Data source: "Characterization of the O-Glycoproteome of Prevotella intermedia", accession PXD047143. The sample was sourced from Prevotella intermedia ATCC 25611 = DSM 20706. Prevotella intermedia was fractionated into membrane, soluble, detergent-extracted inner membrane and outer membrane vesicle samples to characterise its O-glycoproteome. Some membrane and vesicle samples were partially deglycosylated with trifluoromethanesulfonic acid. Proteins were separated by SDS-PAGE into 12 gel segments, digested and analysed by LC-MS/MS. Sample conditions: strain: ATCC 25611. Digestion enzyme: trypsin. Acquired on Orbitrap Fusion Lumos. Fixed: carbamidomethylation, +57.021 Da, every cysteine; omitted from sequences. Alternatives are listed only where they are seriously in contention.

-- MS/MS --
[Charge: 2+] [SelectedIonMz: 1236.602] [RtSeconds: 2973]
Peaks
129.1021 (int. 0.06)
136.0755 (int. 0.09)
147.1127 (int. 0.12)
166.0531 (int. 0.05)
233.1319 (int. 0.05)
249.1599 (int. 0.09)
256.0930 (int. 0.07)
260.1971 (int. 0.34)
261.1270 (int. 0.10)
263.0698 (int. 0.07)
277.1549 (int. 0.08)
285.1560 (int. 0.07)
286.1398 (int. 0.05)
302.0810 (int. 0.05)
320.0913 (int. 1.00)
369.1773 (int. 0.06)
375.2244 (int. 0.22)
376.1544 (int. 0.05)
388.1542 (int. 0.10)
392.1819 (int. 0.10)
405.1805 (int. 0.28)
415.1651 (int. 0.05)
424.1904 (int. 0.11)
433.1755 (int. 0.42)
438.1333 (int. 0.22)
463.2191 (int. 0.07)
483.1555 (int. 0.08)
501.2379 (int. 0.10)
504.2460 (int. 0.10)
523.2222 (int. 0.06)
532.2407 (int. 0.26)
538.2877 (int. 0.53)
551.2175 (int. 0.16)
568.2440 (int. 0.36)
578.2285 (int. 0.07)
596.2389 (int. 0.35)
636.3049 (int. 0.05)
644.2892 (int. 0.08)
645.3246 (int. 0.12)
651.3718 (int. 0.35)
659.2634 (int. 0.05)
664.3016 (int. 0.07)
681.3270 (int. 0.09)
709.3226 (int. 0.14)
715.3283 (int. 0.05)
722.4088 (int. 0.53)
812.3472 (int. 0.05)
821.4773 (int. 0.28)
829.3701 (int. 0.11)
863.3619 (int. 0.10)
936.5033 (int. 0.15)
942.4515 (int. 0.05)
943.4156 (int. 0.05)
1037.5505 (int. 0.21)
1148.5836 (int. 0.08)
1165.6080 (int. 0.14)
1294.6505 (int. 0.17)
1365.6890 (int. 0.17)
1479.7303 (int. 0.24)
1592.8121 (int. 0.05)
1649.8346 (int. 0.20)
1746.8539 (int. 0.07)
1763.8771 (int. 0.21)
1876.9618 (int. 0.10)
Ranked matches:
1) GDM[+15.9949]LYINGLNAEQTDVAIYDLK (firm)
Molecular formula: C108H170N26O38S; Monoisotopic mass: 2471.1890 Da; Bonds covered: 19 of 21; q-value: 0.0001; Measured neutral mass: 2471.189 Da; Stretches of unproven order: G1-M3
Ion assignments: b3 320.0913 | y4 538.2877 | y6 722.4088 | b4 433.1755 | a5 568.2440 | b5 596.2389 | y5 651.3718 | y2 260.1971 | y7 821.4773 | a4 405.1805 | b5-CH4SO 532.2407 | y13 1479.7303 | y3 375.2244 | y16 1763.8771 | y9 1037.5505 | y15 1649.8346 | y12 1365.6890 | y11 1294.6505 | y8 936.5033 | b6 709.3226 | y10 1165.6080 | b6-CH4SO 645.3246 | y1 147.1127 | int. M[+15.9949]LY 424.1904 | b8-NH3 863.3619 | y17 1876.9618 | int. M[+15.9949]L 261.1270 | int. IYD 392.1819 | immonium Y 136.0755 | a6 681.3270 | int. LY-CO 249.1599 | int. LY 277.1549 | y10-NH3 1148.5836 | int. DM[+15.9949] 263.0698 | int. AIYD 463.2191 | int. ING 285.1560 | b5-H2O 578.2285 | y16-NH3 1746.8539 | b3-CH4SO 256.0930 | y1-H2O 129.1021 | b4-CH4SO 369.1773 | b3-H2O 302.0810 | y14 1592.8121 | int. DM[+15.9949]L 376.1544 | int. DVA 286.1398 | int. M[+15.9949]L-CO 233.1319 | b4-H2O 415.1651